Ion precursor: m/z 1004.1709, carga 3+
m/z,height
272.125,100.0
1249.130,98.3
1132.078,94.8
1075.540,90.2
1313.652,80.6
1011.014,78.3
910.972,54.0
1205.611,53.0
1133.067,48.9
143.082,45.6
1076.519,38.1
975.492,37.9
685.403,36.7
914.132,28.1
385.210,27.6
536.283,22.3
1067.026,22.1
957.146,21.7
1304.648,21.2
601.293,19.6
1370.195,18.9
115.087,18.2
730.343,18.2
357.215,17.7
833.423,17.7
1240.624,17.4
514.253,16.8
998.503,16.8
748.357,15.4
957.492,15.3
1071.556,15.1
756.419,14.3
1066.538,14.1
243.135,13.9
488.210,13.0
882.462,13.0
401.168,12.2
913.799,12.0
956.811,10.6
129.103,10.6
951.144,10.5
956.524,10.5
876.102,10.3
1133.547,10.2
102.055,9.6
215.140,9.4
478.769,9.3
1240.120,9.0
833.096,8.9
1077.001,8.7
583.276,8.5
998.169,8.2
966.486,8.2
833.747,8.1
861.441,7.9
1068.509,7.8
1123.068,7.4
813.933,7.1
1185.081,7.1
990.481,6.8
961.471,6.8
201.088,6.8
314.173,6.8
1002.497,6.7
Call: AAEIESFLEAEGHDVLLDDRDERPGVK - 99%
Modified residues: none; Elemental formula: C129H204N36O47; Calculated monoisotopic mass: 3009.4680 Da; Bonds covered: 16 of 26; From protein: Proline--tRNA ligase (proS, Q72CD8); Residues: 488-514; Organism: Nitratidesulfovibrio vulgaris; Observed mass: 3009.491 Da; Order not fixed by the main ion series: V15-D18, R20-D21, E22-K27
Fragment annotation: immonium E 102.055, a2 115.087, y1-H2O 129.103, b2 143.082, internal-AE 201.088, internal-EI-CO 215.140, internal-EI 243.135, b3 272.125, internal-AEI 314.173, a4 357.215, b4 385.210, y8(2+) 478.769, b5 514.253, y9(2+) 536.283, b6-H2O 583.276, b6 601.293, y6 685.403, b7-H2O 730.343, b7 748.357, y13(2+) 756.419, y14(2+) 813.933, b8 861.441, y15(2+) 882.462, y16(2+) 910.972, y24(3+) 913.799, y24(3+) isotope 914.132, y8 956.524, y25(3+) 956.811, y25(3+) isotope 957.146, b18-H2O(2+) 961.471, y17-H2O(2+) 966.486, y17(2+) 975.492, b9 990.481, p-H2O(3+) 998.169, p-NH3(3+) 998.503, y18-NH3(2+) 1002.497, y18(2+) 1011.014, y19-H2O(2+) 1066.538, y19-NH3(2+) 1067.026, y9 1071.556, y19(2+) 1075.540, y20-H2O(2+) 1123.068, y20(2+) 1132.078, y21(2+) 1205.611, y22-H2O(2+) 1240.120, y22-NH3(2+) 1240.624, y22(2+) 1249.130, y23-H2O(2+) 1304.648, y23(2+) 1313.652, y24(2+) 1370.195

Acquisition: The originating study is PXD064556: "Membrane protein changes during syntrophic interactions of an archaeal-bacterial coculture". The study covers Nitratidesulfovibrio vulgaris str. Hildenborough and Methanococcus maripaludis S2. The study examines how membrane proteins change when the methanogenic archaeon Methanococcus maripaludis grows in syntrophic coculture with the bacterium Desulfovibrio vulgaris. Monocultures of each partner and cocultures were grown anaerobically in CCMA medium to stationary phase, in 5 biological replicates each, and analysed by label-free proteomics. Sample conditions: material: whole cells; medium: CCMA medium, anaerobic, 37 °C; time: stationary phase. Digestion enzyme: trypsin. The measurements used Orbitrap Exploris 480 as the mass spectrometer and HCD for fragmentation.